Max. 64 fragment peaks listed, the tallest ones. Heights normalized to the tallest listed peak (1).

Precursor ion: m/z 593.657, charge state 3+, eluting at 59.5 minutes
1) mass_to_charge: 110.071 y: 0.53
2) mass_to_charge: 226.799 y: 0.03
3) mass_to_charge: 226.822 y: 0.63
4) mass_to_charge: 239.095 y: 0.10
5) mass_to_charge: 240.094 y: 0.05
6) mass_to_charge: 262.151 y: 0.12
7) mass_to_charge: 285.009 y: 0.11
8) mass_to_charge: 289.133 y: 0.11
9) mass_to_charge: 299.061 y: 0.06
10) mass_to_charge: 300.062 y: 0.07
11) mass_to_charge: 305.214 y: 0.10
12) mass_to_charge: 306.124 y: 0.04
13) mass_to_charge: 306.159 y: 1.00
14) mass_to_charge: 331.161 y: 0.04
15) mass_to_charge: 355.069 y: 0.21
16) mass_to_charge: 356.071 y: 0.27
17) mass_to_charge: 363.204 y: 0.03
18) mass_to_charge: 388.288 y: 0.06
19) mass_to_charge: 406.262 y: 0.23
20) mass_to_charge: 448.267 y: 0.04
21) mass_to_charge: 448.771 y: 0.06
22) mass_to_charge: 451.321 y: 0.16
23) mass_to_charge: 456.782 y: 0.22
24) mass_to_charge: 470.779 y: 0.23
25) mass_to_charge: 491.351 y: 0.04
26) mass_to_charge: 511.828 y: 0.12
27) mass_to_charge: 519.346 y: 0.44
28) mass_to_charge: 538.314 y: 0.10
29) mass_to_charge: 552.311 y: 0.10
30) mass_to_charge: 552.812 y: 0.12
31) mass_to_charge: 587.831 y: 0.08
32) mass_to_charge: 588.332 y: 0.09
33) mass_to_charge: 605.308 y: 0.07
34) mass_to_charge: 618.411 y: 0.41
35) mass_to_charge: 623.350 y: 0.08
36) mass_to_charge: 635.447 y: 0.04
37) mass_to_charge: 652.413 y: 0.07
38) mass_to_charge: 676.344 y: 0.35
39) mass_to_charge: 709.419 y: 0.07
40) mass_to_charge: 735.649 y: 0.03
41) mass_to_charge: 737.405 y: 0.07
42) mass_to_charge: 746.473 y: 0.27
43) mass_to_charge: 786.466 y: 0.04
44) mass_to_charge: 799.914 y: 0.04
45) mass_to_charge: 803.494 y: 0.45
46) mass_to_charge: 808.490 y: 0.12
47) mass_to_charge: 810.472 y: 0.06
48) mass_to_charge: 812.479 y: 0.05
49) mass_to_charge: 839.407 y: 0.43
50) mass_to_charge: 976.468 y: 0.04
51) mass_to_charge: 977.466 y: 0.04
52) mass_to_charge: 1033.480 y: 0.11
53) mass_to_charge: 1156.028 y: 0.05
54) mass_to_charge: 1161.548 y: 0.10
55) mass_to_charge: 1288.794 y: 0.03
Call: [TMTpro]-TLVQGHYAALDMR
Certainty: very high, 99%
Modified residues: a TMTpro tag on the N-terminus
Chemical formula: C72[13C]7H128N20[15N]2O22S
Monoisotopic mass: 1777.9470 Da
Matched intensity: 64%
Fragment assignments:
1) mass_to_charge: 110.071 y: 0.53 label: immonium H
2) mass_to_charge: 226.799 y: 0.03 label: none
3) mass_to_charge: 226.822 y: 0.63 label: none
4) mass_to_charge: 239.095 y: 0.10 label: none
5) mass_to_charge: 240.094 y: 0.05 label: none
6) mass_to_charge: 262.151 y: 0.12 label: none
7) mass_to_charge: 285.009 y: 0.11 label: none
8) mass_to_charge: 289.133 y: 0.11 label: y2-NH3
9) mass_to_charge: 299.061 y: 0.06 label: none
10) mass_to_charge: 300.062 y: 0.07 label: none
11) mass_to_charge: 305.214 y: 0.10 label: whole tag
12) mass_to_charge: 306.124 y: 0.04 label: none
13) mass_to_charge: 306.159 y: 1.00 label: y2
14) mass_to_charge: 331.161 y: 0.04 label: none
15) mass_to_charge: 355.069 y: 0.21 label: none
16) mass_to_charge: 356.071 y: 0.27 label: none
17) mass_to_charge: 363.204 y: 0.03 label: none
18) mass_to_charge: 388.288 y: 0.06 label: none
19) mass_to_charge: 406.262 y: 0.23 label: b1
20) mass_to_charge: 448.267 y: 0.04 label: none
21) mass_to_charge: 448.771 y: 0.06 label: none
22) mass_to_charge: 451.321 y: 0.16 label: none
23) mass_to_charge: 456.782 y: 0.22 label: none
24) mass_to_charge: 470.779 y: 0.23 label: b6 2+
25) mass_to_charge: 491.351 y: 0.04 label: a2
26) mass_to_charge: 511.828 y: 0.12 label: none
27) mass_to_charge: 519.346 y: 0.44 label: b2
28) mass_to_charge: 538.314 y: 0.10 label: none
29) mass_to_charge: 552.311 y: 0.10 label: b7 2+
30) mass_to_charge: 552.812 y: 0.12 label: b7 2+ isotope
31) mass_to_charge: 587.831 y: 0.08 label: b8 2+
32) mass_to_charge: 588.332 y: 0.09 label: b8 2+ isotope
33) mass_to_charge: 605.308 y: 0.07 label: y5
34) mass_to_charge: 618.411 y: 0.41 label: b3
35) mass_to_charge: 623.350 y: 0.08 label: b9 2+
36) mass_to_charge: 635.447 y: 0.04 label: none
37) mass_to_charge: 652.413 y: 0.07 label: none
38) mass_to_charge: 676.344 y: 0.35 label: y6
39) mass_to_charge: 709.419 y: 0.07 label: none
40) mass_to_charge: 735.649 y: 0.03 label: none
41) mass_to_charge: 737.405 y: 0.07 label: b11 2+
42) mass_to_charge: 746.473 y: 0.27 label: b4
43) mass_to_charge: 786.466 y: 0.04 label: b5-NH3
44) mass_to_charge: 799.914 y: 0.04 label: none
45) mass_to_charge: 803.494 y: 0.45 label: b5
46) mass_to_charge: 808.490 y: 0.12 label: none
47) mass_to_charge: 810.472 y: 0.06 label: none
48) mass_to_charge: 812.479 y: 0.05 label: none
49) mass_to_charge: 839.407 y: 0.43 label: y7
50) mass_to_charge: 976.468 y: 0.04 label: y8
51) mass_to_charge: 977.466 y: 0.04 label: y8 isotope
52) mass_to_charge: 1033.480 y: 0.11 label: y9
53) mass_to_charge: 1156.028 y: 0.05 label: none
54) mass_to_charge: 1161.548 y: 0.10 label: y10
55) mass_to_charge: 1288.794 y: 0.03 label: none

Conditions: The protease here was trypsin. Data acquired on Orbitrap Fusion Lumos.